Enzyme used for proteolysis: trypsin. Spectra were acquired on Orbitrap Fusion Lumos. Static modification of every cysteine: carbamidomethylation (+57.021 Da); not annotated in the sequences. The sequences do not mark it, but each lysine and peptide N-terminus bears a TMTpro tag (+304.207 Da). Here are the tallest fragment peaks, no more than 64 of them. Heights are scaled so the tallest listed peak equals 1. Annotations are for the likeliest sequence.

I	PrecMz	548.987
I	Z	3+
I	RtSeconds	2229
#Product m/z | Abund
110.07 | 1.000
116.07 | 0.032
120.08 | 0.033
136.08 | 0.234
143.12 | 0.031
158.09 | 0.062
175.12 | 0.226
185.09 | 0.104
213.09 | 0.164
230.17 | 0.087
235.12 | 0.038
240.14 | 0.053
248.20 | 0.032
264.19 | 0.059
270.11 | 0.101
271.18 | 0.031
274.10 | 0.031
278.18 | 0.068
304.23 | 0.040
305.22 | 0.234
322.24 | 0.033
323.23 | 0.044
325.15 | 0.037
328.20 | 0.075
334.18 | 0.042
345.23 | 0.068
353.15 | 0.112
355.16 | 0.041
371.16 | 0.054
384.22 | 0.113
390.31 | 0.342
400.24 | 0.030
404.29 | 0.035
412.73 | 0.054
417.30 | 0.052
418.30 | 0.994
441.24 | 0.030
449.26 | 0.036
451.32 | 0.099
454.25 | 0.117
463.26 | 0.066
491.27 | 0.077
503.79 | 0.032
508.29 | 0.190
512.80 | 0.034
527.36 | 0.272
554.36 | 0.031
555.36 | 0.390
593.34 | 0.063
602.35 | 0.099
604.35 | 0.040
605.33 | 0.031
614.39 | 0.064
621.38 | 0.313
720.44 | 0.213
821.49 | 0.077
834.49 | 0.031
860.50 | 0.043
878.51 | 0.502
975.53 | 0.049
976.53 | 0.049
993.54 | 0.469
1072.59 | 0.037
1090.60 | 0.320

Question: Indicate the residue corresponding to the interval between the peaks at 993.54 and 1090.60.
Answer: Delta = 97.06; match: proline (P) (residue mass 97.05).

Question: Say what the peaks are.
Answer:
175.12: y1
345.23: y3
508.29: y4
621.38: y5
720.44: y6
821.49: y7
878.51: y8
993.54: y9
1090.60: y10
418.30: b1
555.36: b2
278.18: b2++
384.22: b4++
412.73: b5++
463.26: b6++
512.80: b7++
158.09: y1-NH3
271.18: y2-NH3
328.20: y3-NH3
491.27: y4-NH3
604.35: y5-NH3
860.50: y8-H2O
975.53: y9-H2O
976.53: y9-NH3
1072.59: y10-H2O
605.33: y11-H2O++
454.25: b6-H2O++
503.79: b7-H2O++
390.31: a1
527.36: a2
185.09: int. PD-CO
213.09: int. PD
235.12: int. HP
270.11: int. PDG
274.10: int. DGT
334.18: int. LYG
371.16: int. PDGT
110.07: imm H
136.08: imm Y
305.22: tag ion

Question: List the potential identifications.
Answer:
1. LHPDGTVLYGLR - 0.99